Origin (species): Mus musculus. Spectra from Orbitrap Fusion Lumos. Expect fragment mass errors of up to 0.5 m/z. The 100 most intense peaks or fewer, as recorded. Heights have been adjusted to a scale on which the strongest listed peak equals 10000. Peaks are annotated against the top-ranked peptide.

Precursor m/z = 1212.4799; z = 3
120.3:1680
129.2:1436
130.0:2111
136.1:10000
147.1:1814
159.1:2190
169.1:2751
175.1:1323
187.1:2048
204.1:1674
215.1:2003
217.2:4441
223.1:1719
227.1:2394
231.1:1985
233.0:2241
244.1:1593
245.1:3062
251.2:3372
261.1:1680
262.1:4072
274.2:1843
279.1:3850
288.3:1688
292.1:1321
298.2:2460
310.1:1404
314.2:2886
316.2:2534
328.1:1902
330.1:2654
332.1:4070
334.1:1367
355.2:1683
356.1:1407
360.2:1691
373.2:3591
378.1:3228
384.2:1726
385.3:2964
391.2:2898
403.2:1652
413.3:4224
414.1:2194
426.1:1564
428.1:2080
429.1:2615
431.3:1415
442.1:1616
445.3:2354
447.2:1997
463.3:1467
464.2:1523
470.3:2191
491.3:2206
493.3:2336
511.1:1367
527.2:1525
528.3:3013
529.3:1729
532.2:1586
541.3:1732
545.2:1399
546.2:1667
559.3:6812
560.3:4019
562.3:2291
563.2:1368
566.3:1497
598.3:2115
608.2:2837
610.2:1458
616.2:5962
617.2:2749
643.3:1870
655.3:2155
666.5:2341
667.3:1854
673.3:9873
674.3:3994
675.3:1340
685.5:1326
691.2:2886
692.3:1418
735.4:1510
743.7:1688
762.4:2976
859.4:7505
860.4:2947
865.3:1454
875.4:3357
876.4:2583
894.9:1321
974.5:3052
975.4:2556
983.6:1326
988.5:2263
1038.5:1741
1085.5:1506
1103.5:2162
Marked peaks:
ion	m/z
imm. Y	136.1
y(7)	673.3
y(8)	859.4
y(5)	559.3
y(6)	616.2
y(2)	262.1
y(7) M+1	674.3
b(2)	279.1
y(3)-H2O	373.2
a(2)	251.2
b(3)	378.1
y(2)-NH3	245.1
y(9)	974.5
y(8) M+1	860.4
y(3)	391.2
b(5)	608.2
y(6) M+1	617.2
imm. W	159.1
y(10)	1103.5
y(7)-H2O	655.3
y(6)-H2O	598.3
y(1)-NH3	130.0
y(1)	147.1
b(9)	1038.5
y(5)-H2O	541.3
b(3)-H2O	360.2
b(2)-H2O	261.1
y(2)-H2O	244.1
y(10)-H2O	1085.5
First choice: YDVDDPFSVEEGFSYATEGES[+79.9663]QEDWGGPAEDK
Estimated probability: 75%
Runners-up: YDVDDPFSVEEGFSYAT[+79.9663]EGESQEDWGGPAEDK (confidence 15%); YDVDDPFSVEEGFS[+79.9663]YATEGESQEDWGGPAEDK (confidence 5%)
From protein: Solute carrier family 7 member 14 (Slc7a14, Q8BXR1)
Protein positions: 696-727
Organism: Mus musculus
Precursor neutral mass: 3634.418 Da